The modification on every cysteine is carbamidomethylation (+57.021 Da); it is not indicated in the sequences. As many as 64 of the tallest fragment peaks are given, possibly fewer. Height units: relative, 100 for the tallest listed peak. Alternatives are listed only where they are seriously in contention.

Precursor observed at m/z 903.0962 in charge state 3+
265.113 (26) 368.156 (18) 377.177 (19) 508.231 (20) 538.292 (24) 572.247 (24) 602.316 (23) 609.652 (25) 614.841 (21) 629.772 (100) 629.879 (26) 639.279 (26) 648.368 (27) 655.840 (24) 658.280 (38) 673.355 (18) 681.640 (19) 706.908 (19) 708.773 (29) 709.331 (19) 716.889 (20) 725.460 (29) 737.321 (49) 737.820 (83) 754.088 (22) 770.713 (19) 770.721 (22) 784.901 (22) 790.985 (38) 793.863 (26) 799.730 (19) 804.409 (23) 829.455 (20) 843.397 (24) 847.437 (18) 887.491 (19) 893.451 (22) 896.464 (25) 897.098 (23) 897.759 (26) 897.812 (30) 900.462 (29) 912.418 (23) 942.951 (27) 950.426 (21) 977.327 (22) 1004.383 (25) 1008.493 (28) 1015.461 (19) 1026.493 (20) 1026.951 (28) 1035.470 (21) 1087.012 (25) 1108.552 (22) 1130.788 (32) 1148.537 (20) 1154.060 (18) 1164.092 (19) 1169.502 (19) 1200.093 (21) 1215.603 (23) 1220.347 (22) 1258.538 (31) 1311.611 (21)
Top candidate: EYLITATDTLIGTGPYYQESNSDR
Estimated probability: 0.90
Mods: none | Calculated mass: 2706.2661 Da | Bond coverage: 6 of 23 | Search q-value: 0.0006 | Source protein: Solute-binding protein family 5 domain-containing protein (NEF87_002286, A0ABY6HR69)
Peak assignments:
mz,ion
629.772,y10++
737.820,y13++ M+1
737.321,y13++
658.280,y11++
1258.538,y10
1008.493,b9
793.863,y14++
572.247,y9-H2O++
602.316,b5-H2O
897.098,prec-H2O+++
1035.470,y19-H2O++
377.177,y3
673.355,b6-H2O

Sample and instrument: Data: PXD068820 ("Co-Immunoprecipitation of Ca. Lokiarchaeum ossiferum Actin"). The sample analysed here came from Candidatus Lokiarchaeum ossiferum. Sample details: material: formaldehyde-crosslinked cell lysate; treatment: IgG beads (control); extract: immunoprecipitation, on-bead digest. The sample was digested using trypsin. Source instrument: timsTOF HT.